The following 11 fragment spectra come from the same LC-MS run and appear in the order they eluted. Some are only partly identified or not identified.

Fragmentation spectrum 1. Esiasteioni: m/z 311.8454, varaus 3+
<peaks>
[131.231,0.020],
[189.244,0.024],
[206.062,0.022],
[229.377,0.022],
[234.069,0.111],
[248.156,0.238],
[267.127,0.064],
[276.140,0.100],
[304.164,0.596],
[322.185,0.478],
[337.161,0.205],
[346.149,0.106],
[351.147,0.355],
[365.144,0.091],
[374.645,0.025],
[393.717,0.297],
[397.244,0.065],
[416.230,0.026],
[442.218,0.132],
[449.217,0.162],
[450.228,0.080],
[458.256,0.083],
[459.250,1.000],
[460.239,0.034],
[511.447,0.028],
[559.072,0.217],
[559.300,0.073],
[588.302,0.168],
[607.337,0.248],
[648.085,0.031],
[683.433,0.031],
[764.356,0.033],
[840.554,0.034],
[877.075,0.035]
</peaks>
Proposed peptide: unidentified

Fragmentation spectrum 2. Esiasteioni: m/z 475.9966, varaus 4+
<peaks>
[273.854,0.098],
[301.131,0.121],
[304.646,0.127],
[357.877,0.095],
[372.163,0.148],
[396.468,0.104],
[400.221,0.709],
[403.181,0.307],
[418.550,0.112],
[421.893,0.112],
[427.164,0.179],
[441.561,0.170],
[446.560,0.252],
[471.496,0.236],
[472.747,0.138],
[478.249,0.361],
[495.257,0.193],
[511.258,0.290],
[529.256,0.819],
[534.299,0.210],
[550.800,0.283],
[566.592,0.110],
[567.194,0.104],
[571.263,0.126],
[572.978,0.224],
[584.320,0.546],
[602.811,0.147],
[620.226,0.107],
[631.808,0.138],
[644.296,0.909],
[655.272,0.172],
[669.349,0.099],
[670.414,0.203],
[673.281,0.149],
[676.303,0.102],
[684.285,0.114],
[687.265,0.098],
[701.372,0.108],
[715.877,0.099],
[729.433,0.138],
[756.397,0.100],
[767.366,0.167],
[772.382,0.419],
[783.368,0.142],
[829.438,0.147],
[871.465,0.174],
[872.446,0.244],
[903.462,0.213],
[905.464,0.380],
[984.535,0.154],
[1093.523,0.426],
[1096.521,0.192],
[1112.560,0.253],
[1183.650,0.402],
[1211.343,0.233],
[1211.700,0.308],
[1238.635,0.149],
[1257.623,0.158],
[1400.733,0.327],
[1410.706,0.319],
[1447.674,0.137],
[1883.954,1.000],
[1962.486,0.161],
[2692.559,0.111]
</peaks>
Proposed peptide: EGDAKGDKTKVKDEPQR (90%)
Fragment annotation:
400.22 y3+
471.50 prec-H2O++++
511.26 y4-H2O+
550.80 y9++
644.30 y5+
655.27 b7-H2O+
673.28 b7+
756.40 y13-NH3++
772.38 y6+
783.37 b8-H2O+
871.47 y7+
1112.56 b11-NH3+
1400.73 y12+

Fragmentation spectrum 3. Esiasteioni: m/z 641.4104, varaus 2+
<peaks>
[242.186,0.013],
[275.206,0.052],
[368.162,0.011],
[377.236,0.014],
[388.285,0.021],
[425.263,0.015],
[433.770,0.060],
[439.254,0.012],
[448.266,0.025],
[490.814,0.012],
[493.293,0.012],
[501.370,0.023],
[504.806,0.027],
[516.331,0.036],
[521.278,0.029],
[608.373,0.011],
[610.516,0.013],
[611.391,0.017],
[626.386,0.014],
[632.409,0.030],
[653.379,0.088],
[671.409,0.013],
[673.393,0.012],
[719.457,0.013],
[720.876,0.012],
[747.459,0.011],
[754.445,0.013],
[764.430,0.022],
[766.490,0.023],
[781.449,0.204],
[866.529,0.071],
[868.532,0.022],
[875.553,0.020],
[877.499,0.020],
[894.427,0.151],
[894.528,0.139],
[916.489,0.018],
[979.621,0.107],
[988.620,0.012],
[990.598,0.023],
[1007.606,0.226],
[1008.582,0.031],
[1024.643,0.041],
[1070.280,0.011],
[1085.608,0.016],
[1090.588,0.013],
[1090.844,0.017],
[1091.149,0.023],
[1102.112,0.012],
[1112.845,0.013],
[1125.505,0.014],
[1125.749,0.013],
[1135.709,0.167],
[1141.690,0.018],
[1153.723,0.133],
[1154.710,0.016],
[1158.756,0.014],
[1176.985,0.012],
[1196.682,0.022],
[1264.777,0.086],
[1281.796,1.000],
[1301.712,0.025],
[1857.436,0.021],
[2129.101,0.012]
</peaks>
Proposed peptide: FIVRHQLLKK (90%)
Fragment annotation:
275.21 y2+
388.29 y3+
439.25 b7-NH3++
501.37 y4+
516.33 b4+
632.41 prec-H2O++
653.38 b5+
764.43 b6-NH3+
766.49 y6+
781.45 b6+
866.53 a7+
877.50 b7-NH3+
894.53 b7+
979.62 a8+
990.60 b8-NH3+
1007.61 b8+
1135.71 b9+

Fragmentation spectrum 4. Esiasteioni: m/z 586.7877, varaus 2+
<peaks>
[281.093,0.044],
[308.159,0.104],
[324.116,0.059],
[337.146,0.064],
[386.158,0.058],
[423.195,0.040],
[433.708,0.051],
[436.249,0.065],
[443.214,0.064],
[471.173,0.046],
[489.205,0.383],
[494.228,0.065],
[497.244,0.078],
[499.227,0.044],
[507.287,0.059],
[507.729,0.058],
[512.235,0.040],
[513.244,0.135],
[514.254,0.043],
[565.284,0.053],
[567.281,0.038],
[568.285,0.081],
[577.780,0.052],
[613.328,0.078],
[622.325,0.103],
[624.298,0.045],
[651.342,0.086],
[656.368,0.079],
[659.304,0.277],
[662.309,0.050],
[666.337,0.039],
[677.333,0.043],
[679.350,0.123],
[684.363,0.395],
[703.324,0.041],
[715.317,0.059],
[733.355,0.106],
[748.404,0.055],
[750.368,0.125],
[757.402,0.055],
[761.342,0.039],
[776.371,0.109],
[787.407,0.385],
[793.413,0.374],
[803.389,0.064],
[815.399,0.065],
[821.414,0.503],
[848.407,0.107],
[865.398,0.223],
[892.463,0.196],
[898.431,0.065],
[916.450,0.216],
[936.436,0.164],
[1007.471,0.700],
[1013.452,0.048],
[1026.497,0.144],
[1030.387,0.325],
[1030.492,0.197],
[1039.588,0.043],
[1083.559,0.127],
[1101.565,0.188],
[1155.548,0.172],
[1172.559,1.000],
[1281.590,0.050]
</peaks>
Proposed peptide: AANEKAVHADF (99%)
Fragment annotation:
386.16 b4+
423.20 VHAD internal
489.21 y4+
497.24 b5-NH3+
514.25 b5+
567.28 b6-H2O+
577.78 prec-H2O++
656.37 a7+
659.30 y6+
684.36 b7+
787.41 y7+
821.41 b8+
892.46 b9+
898.43 y8-H2O+
916.45 y8+
1007.47 b10+
1013.45 y9-NH3+
1030.49 y9+
1172.56 prec+

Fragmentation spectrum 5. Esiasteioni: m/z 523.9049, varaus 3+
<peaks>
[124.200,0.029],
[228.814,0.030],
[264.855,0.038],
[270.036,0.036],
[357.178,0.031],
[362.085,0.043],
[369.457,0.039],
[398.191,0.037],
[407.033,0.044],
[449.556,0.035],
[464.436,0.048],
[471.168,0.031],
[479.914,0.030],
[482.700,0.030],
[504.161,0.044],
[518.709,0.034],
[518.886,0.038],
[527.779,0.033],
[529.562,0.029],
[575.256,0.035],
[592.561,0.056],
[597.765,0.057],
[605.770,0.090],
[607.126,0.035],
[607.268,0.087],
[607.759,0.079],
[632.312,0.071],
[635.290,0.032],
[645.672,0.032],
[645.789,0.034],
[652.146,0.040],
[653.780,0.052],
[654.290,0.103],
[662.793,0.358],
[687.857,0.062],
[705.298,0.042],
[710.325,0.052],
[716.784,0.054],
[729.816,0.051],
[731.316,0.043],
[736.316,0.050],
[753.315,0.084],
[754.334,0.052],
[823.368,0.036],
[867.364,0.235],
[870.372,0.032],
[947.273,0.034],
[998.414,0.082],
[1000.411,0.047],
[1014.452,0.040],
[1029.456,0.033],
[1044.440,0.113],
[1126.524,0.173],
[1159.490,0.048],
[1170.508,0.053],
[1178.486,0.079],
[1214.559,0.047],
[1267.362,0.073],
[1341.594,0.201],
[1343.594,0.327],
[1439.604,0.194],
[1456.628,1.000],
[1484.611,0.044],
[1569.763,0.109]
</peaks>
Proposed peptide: LDQSKMNCDRVFN (90%)
Fragment annotation:
357.18 b3+
607.27 y10++
632.31 y5-H2O+
645.79 b11++
662.79 y11-NH3++
710.33 b12-H2O++
736.32 y6-NH3+
867.36 y7+
998.41 y8+
1126.52 y9+
1341.59 y11+
1439.60 y12-NH3+
1456.63 y12+

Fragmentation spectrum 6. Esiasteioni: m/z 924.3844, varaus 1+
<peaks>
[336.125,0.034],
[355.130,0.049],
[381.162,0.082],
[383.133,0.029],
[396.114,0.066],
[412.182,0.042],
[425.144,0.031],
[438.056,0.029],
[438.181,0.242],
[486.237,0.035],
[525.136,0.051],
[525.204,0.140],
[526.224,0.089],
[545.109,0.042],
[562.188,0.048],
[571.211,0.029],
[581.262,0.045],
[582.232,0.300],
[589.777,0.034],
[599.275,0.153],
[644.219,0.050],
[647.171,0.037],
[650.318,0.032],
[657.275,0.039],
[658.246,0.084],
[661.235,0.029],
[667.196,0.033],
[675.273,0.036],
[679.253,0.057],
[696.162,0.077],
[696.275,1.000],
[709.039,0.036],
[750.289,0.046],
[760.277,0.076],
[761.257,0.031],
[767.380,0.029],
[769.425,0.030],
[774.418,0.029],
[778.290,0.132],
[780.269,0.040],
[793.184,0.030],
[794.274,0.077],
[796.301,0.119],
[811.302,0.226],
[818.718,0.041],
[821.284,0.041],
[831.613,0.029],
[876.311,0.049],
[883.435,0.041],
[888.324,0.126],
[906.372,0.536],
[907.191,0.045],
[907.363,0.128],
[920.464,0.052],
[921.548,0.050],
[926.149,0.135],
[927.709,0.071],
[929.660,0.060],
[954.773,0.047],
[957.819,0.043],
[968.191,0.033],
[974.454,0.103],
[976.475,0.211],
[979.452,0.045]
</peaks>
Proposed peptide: IDNGSGMCK (98%)
Fragment annotation:
381.16 y3+
438.18 y4+
526.22 b6-H2O+
582.23 y6+
658.25 b7-NH3+
675.27 b7+
679.25 y7-NH3+
696.28 y7+
760.28 b8-H2O+
761.26 b8-NH3+
794.27 y8-NH3+
811.30 y8+
906.37 prec-H2O+
907.36 prec-NH3+

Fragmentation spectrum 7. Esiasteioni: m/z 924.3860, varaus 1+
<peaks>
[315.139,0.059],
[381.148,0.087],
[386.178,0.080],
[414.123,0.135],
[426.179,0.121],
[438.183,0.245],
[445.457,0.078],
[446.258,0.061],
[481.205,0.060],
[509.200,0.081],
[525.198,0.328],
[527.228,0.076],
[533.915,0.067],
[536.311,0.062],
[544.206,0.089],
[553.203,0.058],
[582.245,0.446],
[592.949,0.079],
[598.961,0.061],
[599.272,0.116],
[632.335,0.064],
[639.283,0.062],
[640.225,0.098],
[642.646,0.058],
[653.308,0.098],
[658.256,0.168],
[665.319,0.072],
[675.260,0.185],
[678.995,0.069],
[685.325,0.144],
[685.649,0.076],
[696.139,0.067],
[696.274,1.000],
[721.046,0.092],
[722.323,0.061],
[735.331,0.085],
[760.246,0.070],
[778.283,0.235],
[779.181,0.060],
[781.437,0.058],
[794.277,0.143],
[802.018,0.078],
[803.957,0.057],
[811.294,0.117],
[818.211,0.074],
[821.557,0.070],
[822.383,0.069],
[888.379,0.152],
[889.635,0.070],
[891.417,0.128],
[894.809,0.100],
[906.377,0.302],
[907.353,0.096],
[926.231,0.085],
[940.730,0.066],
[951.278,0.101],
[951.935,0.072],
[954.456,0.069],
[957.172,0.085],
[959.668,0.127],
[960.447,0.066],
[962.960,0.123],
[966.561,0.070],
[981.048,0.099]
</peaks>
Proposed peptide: IDNGSGMCK (90%)
Fragment annotation:
438.18 y4+
582.25 y6+
658.26 b7-NH3+
696.27 y7+
778.28 b8+
794.28 y8-NH3+
811.29 y8+
906.38 prec-H2O+
907.35 prec-NH3+

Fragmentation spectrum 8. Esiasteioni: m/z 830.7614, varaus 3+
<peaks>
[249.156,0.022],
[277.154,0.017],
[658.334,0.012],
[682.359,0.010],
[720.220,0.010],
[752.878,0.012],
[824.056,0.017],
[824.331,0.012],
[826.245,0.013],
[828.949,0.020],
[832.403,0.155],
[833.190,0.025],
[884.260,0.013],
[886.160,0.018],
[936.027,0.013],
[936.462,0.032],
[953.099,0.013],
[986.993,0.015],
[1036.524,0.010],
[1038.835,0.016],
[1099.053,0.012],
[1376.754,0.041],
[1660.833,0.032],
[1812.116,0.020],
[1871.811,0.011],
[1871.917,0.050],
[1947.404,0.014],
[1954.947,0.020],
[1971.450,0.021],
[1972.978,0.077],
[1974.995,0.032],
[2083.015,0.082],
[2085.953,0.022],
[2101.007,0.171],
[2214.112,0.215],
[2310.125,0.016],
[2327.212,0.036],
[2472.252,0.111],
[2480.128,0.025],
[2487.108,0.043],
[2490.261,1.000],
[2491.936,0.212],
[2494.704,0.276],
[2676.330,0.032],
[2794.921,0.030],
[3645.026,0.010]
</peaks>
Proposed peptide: YLIQTHNEDVLEYKRRNGLE (90%)
Fragment annotation:
249.16 a2+
277.15 b2+
936.46 y15++
986.99 y16++
1099.05 y18-NH3++
1376.75 y11+
1871.92 y15+
1954.95 y16-H2O+
1972.98 y16+
2083.02 y17-H2O+
2101.01 y17+
2214.11 y18+
2310.13 y19-NH3+
2327.21 y19+
2490.26 prec+

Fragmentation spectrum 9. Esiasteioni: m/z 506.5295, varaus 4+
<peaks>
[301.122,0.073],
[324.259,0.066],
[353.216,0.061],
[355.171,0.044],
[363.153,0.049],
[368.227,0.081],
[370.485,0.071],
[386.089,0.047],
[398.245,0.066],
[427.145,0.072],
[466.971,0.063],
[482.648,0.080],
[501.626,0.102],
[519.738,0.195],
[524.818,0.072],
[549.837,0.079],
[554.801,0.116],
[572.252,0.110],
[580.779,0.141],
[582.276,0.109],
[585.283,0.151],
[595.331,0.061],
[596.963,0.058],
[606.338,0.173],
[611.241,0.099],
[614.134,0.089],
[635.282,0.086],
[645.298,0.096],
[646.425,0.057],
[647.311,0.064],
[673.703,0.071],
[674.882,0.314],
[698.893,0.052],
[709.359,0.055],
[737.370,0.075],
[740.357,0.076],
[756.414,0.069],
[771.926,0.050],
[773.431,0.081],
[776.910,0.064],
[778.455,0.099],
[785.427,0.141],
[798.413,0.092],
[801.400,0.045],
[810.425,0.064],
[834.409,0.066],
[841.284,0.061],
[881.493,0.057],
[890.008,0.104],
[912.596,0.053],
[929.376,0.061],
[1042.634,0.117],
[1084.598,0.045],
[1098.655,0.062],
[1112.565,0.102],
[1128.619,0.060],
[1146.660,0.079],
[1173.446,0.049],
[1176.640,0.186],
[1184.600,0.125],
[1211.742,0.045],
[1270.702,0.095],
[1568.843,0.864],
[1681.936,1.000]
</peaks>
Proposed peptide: not identified

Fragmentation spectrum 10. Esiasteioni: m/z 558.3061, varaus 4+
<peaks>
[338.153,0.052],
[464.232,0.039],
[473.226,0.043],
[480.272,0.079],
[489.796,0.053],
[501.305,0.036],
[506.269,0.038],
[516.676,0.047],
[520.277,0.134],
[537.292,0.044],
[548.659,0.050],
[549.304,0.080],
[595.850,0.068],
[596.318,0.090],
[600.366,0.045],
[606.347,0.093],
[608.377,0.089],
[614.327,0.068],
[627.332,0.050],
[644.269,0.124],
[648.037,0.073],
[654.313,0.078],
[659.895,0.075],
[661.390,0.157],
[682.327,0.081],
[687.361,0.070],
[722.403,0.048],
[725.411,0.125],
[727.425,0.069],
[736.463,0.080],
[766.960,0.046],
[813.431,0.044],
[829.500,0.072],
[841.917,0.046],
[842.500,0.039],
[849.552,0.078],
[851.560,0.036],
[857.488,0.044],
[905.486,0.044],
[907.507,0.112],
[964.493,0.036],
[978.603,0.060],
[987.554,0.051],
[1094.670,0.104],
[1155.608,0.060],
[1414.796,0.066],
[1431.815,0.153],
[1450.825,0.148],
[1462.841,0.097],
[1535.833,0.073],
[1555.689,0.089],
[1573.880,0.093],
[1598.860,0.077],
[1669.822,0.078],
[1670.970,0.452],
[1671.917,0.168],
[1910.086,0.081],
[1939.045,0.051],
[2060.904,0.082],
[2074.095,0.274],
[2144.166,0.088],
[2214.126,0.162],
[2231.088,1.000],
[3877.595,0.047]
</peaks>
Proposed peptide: SAMKTYVEKVDELKKKYGI (90%)
Fragment annotation:
489.80 y8++
608.38 y5+
682.33 b6+
725.41 y12++
736.46 y6+
849.55 y7+
978.60 y8+
1431.82 y12-H2O+

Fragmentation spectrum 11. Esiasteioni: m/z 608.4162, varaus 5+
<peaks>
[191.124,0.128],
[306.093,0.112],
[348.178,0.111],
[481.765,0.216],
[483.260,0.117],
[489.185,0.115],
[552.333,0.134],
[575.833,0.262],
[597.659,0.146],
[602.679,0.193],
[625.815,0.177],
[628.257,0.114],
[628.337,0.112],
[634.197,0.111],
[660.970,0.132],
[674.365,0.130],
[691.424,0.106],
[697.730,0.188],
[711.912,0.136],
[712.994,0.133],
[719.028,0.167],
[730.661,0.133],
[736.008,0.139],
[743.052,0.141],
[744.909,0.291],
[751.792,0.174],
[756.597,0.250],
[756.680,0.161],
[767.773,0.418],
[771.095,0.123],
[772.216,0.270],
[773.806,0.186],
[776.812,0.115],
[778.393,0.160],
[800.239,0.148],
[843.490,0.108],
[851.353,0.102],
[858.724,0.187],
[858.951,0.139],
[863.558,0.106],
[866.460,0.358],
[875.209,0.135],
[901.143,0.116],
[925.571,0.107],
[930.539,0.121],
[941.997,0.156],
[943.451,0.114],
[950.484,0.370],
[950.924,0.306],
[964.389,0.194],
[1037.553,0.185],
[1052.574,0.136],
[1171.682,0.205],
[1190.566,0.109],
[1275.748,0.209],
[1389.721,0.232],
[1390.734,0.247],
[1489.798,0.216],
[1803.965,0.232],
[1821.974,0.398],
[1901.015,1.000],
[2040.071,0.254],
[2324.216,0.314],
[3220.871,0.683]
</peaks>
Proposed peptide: none found

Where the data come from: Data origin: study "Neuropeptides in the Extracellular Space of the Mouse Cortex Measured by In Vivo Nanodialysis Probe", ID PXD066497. Organism of origin: Mus musculus. Neuropeptides in the extracellular space of mouse primary somatosensory cortex were sampled in vivo with a membrane-free silicon nanodialysis probe and analysed by LC-MS (DDA-PASEF discovery, PRM-PASEF targeted). Somatosensory cortex tissue extracts were analysed by DDA to build a spectral library and to compare peptides with local mRNA expression. The workflow contained no protease digestion step. Spectra were acquired on timsTOF Pro.